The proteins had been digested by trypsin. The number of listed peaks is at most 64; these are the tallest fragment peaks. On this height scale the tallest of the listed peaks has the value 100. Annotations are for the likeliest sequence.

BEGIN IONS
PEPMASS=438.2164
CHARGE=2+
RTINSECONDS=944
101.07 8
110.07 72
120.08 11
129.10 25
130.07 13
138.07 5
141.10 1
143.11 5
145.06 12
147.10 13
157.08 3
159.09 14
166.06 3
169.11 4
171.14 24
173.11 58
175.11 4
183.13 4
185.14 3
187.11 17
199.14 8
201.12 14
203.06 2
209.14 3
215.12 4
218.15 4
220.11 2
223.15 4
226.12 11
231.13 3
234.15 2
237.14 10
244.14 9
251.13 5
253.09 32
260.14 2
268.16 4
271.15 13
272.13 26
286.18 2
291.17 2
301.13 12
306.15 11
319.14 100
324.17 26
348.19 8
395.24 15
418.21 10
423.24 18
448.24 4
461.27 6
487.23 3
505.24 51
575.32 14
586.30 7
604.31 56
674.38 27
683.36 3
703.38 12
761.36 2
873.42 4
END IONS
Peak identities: [(319.14, "y2"), (418.21, "y3"), (505.24, "y4"), (604.31, "y5"), (703.38, "y6"), (272.13, "b3"), (301.13, "y2-18"), (487.23, "y4-18"), (586.30, "y5-18"), (145.06, "a2"), (187.11, "int(VS)"), (209.14, "int(VH-28)"), (237.14, "int(VH)"), (268.16, "int(VVS-18)"), (286.18, "int(VVS)"), (324.17, "int(SVH)"), (423.24, "int(VSVH)"), (110.07, "imm H")]
Proposed sequence: GDVVSVHY (very high)
Modifications: none
Formula: C39H58N10O13
Precursor error: -0.3 ppm
Bonds covered: 5 of 7
Termini: one end was not made by the enzyme
Order taken from the database: G1-D2, H7-Y8